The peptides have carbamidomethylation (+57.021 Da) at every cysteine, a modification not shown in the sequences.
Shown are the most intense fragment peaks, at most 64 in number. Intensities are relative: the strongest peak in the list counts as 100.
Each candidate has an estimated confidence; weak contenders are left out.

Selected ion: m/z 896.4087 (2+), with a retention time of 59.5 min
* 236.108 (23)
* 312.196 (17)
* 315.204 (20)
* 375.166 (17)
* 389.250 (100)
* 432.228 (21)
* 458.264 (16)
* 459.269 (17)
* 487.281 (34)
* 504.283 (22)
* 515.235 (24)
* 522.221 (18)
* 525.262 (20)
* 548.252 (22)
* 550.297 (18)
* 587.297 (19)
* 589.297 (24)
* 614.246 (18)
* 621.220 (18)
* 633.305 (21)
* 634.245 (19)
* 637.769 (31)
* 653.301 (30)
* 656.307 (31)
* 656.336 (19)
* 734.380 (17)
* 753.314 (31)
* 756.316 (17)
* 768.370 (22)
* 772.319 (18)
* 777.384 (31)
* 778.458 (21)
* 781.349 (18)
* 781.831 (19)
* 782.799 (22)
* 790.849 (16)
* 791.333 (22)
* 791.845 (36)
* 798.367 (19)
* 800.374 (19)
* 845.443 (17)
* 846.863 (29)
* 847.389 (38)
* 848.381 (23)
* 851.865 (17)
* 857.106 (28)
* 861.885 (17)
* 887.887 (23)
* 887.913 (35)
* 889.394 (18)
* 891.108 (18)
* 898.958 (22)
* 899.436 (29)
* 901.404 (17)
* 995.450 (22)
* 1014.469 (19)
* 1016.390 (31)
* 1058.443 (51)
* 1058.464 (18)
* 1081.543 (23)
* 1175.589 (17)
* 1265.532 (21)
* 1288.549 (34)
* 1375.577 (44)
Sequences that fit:
1. VLGFSTEEEFEDYVK - 0.90
Elemental formula: C82H118N16O29 | Calculated mass: 1790.8251 Da | Backbone bonds with an ion: 5 of 14 | Measured neutral mass: 1790.803 Da | Residues the ladder does not order: V1-F4, T6-E7, E11-K15
Interpreted peaks:
y11 1375.577
prec-NH3^2 887.913
y10 1288.549
y12-NH3^2 753.314
y5 653.301
b5 504.283
y13-NH3^2 781.831
y6 800.374
y13-H2O^2 781.349
y8 1058.464
b7 734.380

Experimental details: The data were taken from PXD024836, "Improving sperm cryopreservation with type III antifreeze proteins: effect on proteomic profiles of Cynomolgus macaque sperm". Sample details: organism: Macaca fascicularis; material: sperm. The protein sample was treated with trypsin for digestion. Tandem mass spectra were obtained on timsTOF Pro.